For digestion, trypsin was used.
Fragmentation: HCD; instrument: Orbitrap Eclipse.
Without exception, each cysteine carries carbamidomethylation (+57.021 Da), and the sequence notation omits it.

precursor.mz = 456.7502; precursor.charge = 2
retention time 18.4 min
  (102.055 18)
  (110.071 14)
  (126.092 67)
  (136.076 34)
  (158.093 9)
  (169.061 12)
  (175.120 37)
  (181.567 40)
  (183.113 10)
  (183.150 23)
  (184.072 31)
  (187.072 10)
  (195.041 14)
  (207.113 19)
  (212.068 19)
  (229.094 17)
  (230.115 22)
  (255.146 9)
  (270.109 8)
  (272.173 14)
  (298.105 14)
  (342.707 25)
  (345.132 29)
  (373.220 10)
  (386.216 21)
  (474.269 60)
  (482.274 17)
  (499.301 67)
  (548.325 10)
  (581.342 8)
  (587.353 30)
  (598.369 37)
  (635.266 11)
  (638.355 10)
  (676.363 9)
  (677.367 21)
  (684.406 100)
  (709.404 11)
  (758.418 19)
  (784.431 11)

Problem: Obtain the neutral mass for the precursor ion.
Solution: First m/z − 1.00728, then × 2: 911.486 Da.

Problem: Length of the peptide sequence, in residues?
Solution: Residues: 8.

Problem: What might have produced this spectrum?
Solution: NNPITTPR
Reliability: almost certain, 99%

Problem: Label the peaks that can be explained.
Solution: 158.093 y1-NH3, 175.120 y1, 212.068 b2-NH3, 229.094 b2, 255.146 y2-NH3, 272.173 y2, 342.707 y6++, 373.220 y3, 474.269 y4, 587.353 y5, 684.406 y6
Probably mixed in: EGEVLRPN, charge 2, m/z 457.24; its peaks: 187.072 b2, 230.115 y2, 386.216 y3, 499.301 y4, 598.369 y5, 784.431 y7